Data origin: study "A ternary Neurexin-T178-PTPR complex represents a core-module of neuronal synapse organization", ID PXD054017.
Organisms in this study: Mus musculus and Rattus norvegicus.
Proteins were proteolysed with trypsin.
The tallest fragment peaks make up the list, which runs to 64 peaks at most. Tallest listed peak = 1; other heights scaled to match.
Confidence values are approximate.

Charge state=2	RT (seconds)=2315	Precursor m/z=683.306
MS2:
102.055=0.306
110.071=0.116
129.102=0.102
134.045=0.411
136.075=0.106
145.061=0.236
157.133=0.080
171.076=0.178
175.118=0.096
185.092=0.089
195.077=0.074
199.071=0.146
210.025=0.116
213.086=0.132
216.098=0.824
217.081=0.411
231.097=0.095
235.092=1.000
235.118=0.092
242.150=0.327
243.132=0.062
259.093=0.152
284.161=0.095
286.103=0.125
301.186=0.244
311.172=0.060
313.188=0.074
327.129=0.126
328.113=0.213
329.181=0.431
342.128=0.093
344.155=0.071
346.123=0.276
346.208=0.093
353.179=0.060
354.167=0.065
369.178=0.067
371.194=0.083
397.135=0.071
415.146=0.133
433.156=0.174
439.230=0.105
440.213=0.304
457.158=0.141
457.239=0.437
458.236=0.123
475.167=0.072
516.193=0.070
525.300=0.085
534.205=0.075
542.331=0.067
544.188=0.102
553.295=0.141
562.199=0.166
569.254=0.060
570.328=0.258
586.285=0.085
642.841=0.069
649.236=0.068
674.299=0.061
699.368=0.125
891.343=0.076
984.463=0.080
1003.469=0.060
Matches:
* SGALQIESSEETD (0.99)
Modified residues: none
Molecular formula: C54H88N14O27
Monoisotopic mass: 1364.5943 Da
Matched intensity: 69%
Backbone bonds with an ion: 8 of 12
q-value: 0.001
Peptide ends: one end was not made by the enzyme
Stretches of unproven order: S1-G2, S8-E11
Annotation: E immonium (102.055) | y1 (134.045) | b2 (145.061) | int(ET-H2O) (213.086) | b3 (216.098) | y2-H2O (217.081) | int(ET) (231.097) | y2 (235.092) | int(LQ) (242.150) | int(IE) (243.132) | int(EE) (259.093) | a4 (301.186) | b4-H2O (311.172) | int(ALQ) (313.188) | b4 (329.181) | y3-H2O (346.123) | int(QIE-H2O) (353.179) | int(QIE) (371.194) | int(ESSE) (433.156) | b5-H2O (439.230) | b5-NH3 (440.213) | b5 (457.239) | y4-H2O (475.167) | a6 (542.331) | b6-NH3 (553.295) | y5-H2O (562.199) | b6 (570.328) | y6-H2O (649.236) | precursor-H2O++ (674.299) | b7 (699.368) | b10-H2O (984.463)